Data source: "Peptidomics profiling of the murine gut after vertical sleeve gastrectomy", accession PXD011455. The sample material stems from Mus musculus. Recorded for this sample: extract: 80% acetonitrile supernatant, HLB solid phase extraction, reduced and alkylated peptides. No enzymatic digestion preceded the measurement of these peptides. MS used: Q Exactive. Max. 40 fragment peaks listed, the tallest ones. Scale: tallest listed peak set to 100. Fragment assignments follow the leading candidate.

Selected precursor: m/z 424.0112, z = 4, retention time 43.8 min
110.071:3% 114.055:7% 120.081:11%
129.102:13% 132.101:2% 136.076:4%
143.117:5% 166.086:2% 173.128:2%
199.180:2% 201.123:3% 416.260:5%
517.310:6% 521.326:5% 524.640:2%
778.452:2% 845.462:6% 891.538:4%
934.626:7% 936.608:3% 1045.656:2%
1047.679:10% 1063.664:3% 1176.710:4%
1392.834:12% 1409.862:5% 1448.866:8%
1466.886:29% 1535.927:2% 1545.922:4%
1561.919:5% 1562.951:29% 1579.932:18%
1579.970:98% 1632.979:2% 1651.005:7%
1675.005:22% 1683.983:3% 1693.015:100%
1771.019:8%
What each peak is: 114.055 b1, 132.101 y1, 416.260 y3, 517.310 y4, 1047.679 b9, 1176.710 b10, 1392.834 y11-NH3, 1409.862 y11, 1561.919 b13, 1562.951 y13-NH3, 1579.970 y13, 1693.015 p
Rank 1: [Acetyl]-AGLPRRIIKETQRL - high
Mods: acetylation on the N-terminus | Formula: C74H133N25O20 | Error: -0.1 ppm | Intensity explained: 61% | Bonds covered: 6 of 13 | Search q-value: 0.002 | Protein: Ubiquitin-conjugating enzyme E2 N (Ube2n, P61089) | Location: 2-15 | Species: Mus musculus | Measured neutral mass: 1692.016 Da | Residues whose order the peaks leave open: G2-L3, P4-K9, Q12-R13